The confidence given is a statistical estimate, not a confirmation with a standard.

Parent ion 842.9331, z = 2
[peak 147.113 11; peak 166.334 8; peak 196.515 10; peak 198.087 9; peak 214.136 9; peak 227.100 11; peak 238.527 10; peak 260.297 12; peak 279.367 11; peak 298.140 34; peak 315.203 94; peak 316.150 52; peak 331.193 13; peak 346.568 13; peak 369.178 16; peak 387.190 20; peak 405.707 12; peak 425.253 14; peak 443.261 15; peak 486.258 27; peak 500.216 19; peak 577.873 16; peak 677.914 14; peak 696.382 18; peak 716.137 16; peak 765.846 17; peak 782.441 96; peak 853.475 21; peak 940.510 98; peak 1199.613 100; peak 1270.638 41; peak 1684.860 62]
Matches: {"VSEVAMQSAPLEQPAK": 0.99}
PTMs: none
Calculated monoisotopic mass: 1683.8502 Da
Mass error: +0.9 ppm
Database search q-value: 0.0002
Observed mass: 1683.852 Da
Identified fragments: 147.11 is y1 | 315.20 is y3 | 443.26 is y4 | 782.44 is y7 | 853.48 is y8 | 940.51 is y9 | 1199.61 is y11 | 1270.64 is y12 | 316.15 is b3 | 486.26 is b5 | 425.25 is y4-H2O | 298.14 is b3-H2O | 1684.86 is p | 387.19 is SEVA internal

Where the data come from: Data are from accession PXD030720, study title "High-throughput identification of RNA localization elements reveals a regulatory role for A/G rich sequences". The sample under study is from Mus musculus. Conditions of this sample: material: RNA pull-down eluate from differentiated neuronal cell lysate; extract: desthiobiotinylated RNA affinity purification. Proteins were cut into peptides with trypsin. Which instrument? Q Exactive HF. Where isotope peaks gave a fragment's charge, it was converted to its singly charged m/z.